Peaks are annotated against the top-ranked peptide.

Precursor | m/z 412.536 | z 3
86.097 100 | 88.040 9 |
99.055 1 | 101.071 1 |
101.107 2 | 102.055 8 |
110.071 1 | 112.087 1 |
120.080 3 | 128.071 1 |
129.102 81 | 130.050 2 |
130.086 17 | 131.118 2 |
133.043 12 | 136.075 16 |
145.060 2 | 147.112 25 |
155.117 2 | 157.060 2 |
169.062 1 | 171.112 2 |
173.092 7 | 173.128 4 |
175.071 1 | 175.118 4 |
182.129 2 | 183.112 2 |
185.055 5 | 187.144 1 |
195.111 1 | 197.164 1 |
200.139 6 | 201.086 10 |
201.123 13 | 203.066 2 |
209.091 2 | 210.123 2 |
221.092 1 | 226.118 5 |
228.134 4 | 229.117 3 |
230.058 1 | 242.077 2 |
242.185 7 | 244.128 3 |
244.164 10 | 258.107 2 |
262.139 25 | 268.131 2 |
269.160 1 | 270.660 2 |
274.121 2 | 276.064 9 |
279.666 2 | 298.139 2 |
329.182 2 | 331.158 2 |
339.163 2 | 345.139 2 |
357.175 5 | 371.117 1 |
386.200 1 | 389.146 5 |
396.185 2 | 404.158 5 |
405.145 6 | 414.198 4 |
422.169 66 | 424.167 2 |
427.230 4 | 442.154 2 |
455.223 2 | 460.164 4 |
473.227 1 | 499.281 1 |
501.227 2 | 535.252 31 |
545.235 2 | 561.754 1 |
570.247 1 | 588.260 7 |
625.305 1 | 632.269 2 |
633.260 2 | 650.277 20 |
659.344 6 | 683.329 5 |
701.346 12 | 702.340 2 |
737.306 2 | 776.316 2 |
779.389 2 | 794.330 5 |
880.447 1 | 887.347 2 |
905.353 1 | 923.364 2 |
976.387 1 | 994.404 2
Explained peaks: [(86.097, "L/I immonium"), (129.102, "y1-H2O"), (422.169, "y3"), (535.252, "y4"), (262.139, "y2"), (147.112, "y1"), (650.277, "y5"), (130.086, "y1-NH3"), (201.123, "int. DL-CO"), (701.346, "b7"), (133.043, "C(cam) immonium"), (201.086, "int. AE"), (88.040, "D immonium"), (276.064, "int. C(cam)D"), (102.055, "E immonium"), (173.092, "int. AE-CO"), (242.185, "b2"), (405.145, "y3-NH3"), (200.139, "int. KA"), (185.055, "int. SD-H2O"), (683.329, "b7-H2O"), (404.158, "y3-H2O"), (794.330, "y7"), (389.146, "int. DLC(cam)"), (229.117, "int. DL"), (244.128, "y2-H2O"), (776.316, "y7-H2O"), (274.121, "int. LC(cam)"), (632.269, "y5-H2O"), (329.182, "int. KAE"), (923.364, "y8"), (268.131, "y4++"), (994.404, "y9"), (633.260, "y5-NH3"), (737.306, "y6"), (545.235, "b10++"), (203.066, "int. SD"), (702.340, "b7 iso1"), (101.107, "K immonium"), (345.139, "int. AEGS"), (258.107, "int. AEG"), (145.060, "int. GS"), (905.353, "y8-H2O"), (175.071, "int. SD-CO"), (976.387, "y9-H2O"), (386.200, "int. KAEG"), (561.754, "y10++"), (499.281, "b5")]
Candidates, best first:
1) LKAEGSDLC(cam)DK, 99%
Mods: carbamidomethylation on C9; Share of listed intensity explained: 79%; Cleavages seen: 10 of 10; Observed mass: 1234.586 Da

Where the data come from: Material from Xenopus tropicalis was analysed. Data acquired on LTQ Orbitrap Elite.